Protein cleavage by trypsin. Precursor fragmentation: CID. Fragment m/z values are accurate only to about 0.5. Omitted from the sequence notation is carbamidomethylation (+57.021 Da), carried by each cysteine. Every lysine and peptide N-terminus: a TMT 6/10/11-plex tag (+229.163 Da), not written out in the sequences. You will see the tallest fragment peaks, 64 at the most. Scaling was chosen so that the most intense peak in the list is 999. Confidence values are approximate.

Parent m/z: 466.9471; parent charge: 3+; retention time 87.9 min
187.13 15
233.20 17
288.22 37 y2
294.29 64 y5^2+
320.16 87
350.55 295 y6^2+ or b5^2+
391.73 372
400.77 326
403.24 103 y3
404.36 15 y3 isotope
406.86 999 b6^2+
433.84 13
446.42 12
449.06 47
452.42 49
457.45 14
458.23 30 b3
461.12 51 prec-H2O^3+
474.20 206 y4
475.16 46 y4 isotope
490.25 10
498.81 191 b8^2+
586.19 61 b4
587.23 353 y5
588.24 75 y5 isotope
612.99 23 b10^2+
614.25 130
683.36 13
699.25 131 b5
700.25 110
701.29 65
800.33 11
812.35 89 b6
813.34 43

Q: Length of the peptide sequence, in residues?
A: It has 11 residues.

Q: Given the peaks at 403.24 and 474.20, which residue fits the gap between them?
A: Gap: 70.96 | Match: alanine (A) | Residue mass: 71.04

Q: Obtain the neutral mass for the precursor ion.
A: First m/z − 1.00728, then × 3: 1397.819 Da.

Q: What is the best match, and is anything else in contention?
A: NGGQILIADLR [0.99]

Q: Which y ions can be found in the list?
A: y2, y3, y4 and y5.

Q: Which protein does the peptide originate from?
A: Protein SEC13 homolog (Sec13, Q9D1M0), residues 44 to 54.

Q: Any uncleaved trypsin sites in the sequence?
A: None.

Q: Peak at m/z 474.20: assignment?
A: The peak at m/z 474.20 is assigned to y4, which represents the last 4 residues (ADLR), charge 1+.